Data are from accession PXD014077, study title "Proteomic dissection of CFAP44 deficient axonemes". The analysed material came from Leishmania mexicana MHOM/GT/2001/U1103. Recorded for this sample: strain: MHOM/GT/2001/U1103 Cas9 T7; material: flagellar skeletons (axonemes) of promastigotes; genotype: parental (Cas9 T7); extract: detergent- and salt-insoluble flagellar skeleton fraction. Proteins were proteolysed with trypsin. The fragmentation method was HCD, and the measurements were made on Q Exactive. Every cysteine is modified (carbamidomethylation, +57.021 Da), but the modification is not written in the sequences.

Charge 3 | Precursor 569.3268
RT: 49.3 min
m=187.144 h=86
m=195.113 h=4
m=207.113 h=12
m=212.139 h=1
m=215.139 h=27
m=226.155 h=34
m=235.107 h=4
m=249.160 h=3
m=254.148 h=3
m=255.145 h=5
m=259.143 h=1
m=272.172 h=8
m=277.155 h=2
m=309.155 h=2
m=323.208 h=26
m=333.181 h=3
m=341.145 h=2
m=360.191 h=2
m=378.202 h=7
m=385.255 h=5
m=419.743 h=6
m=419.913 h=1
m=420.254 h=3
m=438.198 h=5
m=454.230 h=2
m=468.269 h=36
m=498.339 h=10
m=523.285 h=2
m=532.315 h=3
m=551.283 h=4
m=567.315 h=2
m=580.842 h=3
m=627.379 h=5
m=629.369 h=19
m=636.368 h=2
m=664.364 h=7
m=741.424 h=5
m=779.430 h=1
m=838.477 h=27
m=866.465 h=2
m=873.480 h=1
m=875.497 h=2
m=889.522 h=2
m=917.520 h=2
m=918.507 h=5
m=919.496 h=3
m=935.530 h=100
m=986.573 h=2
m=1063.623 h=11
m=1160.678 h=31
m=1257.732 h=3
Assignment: TLYAPPKPPNELLPR (0.99)
Molecular formula: C80H128N20O21 | Calculated monoisotopic mass: 1704.9563 Da | Error: +1.3 ppm | Share of listed intensity explained: 95% | Source protein: Uncharacterized protein (LMXM_19_0520, E9AS04) | Residues: 122-136 | Species: Leishmania mexicana | Residues the ladder does not order: T1-L2, P14-R15
Peak labels: 187.144: a2, 195.113: internal-PP, 207.113: internal-YA-CO, 215.139: b2, 226.155: internal-PK, 235.107: internal-YA, 249.160: internal-LY-CO, 255.145: y2-NH3, 272.172: y2, 277.155: internal-LY, 309.155: internal-PPN, 323.208: internal-PPK, 341.145: internal-PNE, 360.191: b3-H2O, 378.202: b3, 385.255: y3, 419.743: y7++, 438.198: internal-PPNE, 454.230: internal-PNEL, 468.269: y8++, 498.339: y4, 532.315: y9++, 551.283: internal-PPNEL, 567.315: internal-PNELL, 580.842: y10++, 627.379: y5, 629.369: y11++, 664.364: internal-PPNELL, 741.424: y6, 838.477: y7, 917.520: y8-H2O, 918.507: y8-NH3, 935.530: y8, 1063.623: y9, 1160.678: y10, 1257.732: y11